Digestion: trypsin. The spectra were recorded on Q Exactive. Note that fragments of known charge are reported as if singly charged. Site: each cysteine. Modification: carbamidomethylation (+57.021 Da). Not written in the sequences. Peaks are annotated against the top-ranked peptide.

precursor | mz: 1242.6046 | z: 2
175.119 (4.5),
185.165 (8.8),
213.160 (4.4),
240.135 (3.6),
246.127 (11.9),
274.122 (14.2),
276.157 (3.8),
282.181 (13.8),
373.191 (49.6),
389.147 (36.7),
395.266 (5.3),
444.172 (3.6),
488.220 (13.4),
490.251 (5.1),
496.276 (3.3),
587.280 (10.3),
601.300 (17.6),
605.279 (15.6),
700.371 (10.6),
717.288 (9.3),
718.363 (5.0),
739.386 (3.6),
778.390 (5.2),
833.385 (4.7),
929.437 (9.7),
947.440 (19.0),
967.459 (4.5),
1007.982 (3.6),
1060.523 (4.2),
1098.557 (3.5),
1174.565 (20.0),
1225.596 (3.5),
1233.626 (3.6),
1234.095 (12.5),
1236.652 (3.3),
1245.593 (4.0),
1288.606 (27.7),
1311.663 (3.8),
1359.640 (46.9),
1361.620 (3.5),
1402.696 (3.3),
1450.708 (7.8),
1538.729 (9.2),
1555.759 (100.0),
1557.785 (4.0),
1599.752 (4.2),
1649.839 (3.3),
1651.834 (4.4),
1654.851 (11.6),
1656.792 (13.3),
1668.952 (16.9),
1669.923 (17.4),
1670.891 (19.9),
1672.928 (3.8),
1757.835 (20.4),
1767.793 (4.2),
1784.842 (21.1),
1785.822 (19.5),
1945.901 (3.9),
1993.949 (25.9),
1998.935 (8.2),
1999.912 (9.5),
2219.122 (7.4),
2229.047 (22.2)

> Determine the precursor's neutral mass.
2483.195 Da, the result of (m/z minus 1.00728) times 2.

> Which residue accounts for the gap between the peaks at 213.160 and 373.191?
Gap 160.031: cysteine (C) with carbamidomethylation, residue mass 160.031.

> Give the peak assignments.
276.157: y2, 490.251: y4, 605.279: y5, 718.363: y6, 833.385: y7, 947.440: y8, 1060.523: y9, 1174.565: y10, 1288.606: y11, 1359.640: y12, 1555.759: y14, 778.390: y14^2+, 1784.842: y16, 1998.935: y18, 213.160: b2, 373.191: b3, 601.300: b5, 700.371: b6, 929.437: b8, 1651.834: b15, 1538.729: y14-17, 1767.793: y16-17, 185.165: a2, 1234.095: precursor-17^2+, 246.127: internal IC-28, 274.122: internal IC, 389.147: internal CID, 444.172: internal DVND, 488.220: internal CIDV

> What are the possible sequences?
VICIDVNDPVANNLNDIDDVEK
Confidence: near certain

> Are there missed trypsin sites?
It has none.

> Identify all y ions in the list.
y2, y4, y5, y6, y7, y8, y9, y10, y11, y12, y14, y16 and y18.

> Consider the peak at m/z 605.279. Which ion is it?
m/z 605.279, ion y5, the last 5 residues (DDVEK), charge 1+.